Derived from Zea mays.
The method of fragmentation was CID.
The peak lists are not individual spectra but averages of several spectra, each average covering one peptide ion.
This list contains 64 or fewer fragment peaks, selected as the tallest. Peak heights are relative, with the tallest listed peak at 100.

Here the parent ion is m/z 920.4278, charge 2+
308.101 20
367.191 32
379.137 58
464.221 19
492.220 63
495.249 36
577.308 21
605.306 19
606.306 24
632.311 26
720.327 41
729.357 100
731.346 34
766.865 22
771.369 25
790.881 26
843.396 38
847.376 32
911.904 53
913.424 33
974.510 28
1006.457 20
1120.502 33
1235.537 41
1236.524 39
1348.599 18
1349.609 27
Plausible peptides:
1. FC(cam)ALLDNYNPHQGYK	99%
PTMs: carbamidomethylation on C2; Intensity explained: 82%; Backbone bonds with an ion: 11 of 14
Peak labels:
* 367.191 = y3
* 495.249 = y4
* 632.311 = y5
* 729.357 = y6
* 843.396 = y7
* 1006.457 = y8
* 1120.502 = y9
* 1235.537 = y10
* 1348.599 = y11
* 731.346 = y12^2+
* 766.865 = y13^2+
* 308.101 = b2
* 379.137 = b3
* 492.220 = b4
* 605.306 = b5
* 720.327 = b6
* 464.221 = a4
* 577.308 = a5
* 911.904 = p-NH3^2+
* 1236.524 = y10 isotope
* 1349.609 = y11 isotope